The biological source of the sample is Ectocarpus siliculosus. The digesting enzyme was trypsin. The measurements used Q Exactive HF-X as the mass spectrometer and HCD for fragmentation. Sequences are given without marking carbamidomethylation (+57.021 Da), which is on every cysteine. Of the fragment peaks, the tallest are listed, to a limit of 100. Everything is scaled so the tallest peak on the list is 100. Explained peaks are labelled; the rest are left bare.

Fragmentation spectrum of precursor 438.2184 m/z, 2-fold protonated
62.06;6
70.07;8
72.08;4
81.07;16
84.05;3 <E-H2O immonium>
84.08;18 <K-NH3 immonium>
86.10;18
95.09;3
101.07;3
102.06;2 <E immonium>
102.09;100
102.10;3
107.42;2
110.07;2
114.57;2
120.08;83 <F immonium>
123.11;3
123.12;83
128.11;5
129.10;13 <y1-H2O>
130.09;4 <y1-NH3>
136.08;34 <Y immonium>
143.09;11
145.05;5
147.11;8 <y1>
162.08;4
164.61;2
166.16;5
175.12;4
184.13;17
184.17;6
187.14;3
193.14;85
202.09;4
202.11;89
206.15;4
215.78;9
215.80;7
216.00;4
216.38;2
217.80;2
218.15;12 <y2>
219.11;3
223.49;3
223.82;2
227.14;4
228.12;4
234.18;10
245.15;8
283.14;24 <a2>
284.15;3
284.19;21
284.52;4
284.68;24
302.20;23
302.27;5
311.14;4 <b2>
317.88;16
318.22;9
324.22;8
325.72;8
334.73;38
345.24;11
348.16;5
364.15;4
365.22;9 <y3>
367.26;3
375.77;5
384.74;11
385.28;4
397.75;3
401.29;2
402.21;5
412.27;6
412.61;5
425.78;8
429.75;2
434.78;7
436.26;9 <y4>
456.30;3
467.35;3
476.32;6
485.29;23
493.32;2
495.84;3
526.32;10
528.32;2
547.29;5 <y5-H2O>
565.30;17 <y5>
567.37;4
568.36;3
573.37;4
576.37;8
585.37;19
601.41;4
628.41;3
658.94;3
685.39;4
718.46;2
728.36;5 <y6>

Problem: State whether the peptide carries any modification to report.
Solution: Nope.

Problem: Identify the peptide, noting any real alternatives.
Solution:
  FYEAFAK | firm, 99%

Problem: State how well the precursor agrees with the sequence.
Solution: Since the calculated m/z is 438.2185, the error works out to -0.3 ppm.